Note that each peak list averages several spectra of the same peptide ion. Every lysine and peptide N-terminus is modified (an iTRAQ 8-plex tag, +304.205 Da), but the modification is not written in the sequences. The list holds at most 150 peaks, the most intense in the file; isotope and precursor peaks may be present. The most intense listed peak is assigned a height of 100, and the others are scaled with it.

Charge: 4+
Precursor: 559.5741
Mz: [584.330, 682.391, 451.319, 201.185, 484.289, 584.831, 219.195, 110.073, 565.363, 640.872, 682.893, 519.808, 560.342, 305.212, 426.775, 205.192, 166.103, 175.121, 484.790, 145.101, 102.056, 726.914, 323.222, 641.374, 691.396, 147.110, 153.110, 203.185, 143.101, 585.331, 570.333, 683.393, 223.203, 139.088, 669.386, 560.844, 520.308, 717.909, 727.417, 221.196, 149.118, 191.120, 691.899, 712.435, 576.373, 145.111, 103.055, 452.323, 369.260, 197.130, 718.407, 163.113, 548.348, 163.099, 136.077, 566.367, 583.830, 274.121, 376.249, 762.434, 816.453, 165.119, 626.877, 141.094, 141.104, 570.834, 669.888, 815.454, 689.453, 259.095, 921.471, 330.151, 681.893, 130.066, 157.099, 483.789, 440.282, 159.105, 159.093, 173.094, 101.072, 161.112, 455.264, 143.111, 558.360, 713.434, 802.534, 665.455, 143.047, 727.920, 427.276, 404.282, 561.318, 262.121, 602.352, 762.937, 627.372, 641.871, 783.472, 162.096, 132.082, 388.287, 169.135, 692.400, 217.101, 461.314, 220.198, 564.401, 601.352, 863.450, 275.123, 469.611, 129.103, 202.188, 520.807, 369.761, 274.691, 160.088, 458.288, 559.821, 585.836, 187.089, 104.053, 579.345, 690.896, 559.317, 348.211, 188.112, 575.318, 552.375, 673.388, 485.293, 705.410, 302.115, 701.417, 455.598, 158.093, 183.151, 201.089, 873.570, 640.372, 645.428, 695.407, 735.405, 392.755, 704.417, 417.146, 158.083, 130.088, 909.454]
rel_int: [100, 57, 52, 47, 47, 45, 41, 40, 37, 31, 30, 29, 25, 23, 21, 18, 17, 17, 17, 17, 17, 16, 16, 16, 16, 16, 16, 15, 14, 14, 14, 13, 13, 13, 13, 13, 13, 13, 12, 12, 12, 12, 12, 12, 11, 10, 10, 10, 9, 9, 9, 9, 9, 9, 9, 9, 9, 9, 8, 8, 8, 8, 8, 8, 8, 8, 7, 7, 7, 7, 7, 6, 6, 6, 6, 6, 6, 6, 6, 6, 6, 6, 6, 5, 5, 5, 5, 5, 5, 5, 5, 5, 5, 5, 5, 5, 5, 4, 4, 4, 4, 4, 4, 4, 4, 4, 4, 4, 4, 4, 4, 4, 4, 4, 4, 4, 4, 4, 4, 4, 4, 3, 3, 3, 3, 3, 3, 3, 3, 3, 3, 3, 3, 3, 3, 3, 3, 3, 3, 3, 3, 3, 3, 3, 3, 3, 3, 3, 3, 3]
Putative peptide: KDDAELTAAFNK [99%]
Formula: C78[13C]21H163N24[15N]3O30 | Theoretical neutral mass: 2234.2675 Da | Matched intensity: 46% | Protein match: Lysine/arginine/ornithine-binding periplasmic protein (argT, P09551) | Taxon: Escherichia coli
Marked peaks:
* 102.056 = immonium E
* 305.212 = tag ion
* 369.260 = b1++
* 369.761 = b1++ isotope
* 426.775 = b2++
* 427.276 = b2++ isotope
* 451.319 = y1+
* 452.323 = y1+ isotope
* 484.289 = b3++
* 484.790 = b3++ isotope
* 485.293 = b3++ 2nd isotope
* 519.808 = b4++
* 520.308 = b4++ isotope
* 520.807 = b4++ 2nd isotope
* 565.363 = y2+
* 566.367 = y2+ isotope
* 575.318 = b5-H2O++
* 584.330 = b5++
* 584.831 = b5++ isotope
* 585.331 = b5++ 2nd isotope
* 585.836 = b5++ 3rd isotope
* 640.872 = b6++
* 641.374 = b6++ isotope
* 641.871 = b6++ 2nd isotope
* 682.391 = b7-H2O++
* 682.893 = b7-H2O++ isotope
* 683.393 = b7-H2O++ 2nd isotope
* 691.396 = b7++
* 691.899 = b7++ isotope
* 692.400 = b7++ 2nd isotope
* 695.407 = y3-NH3+
* 712.435 = y3+
* 713.434 = y3+ isotope
* 717.909 = b8-H2O++
* 718.407 = b8-H2O++ isotope
* 726.914 = b8++
* 727.417 = b8++ isotope
* 727.920 = b8++ 2nd isotope
* 762.434 = b9++
* 762.937 = b9++ isotope
* 783.472 = y4+

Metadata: organism=Escherichia coli. Fragmentation technique: HCD.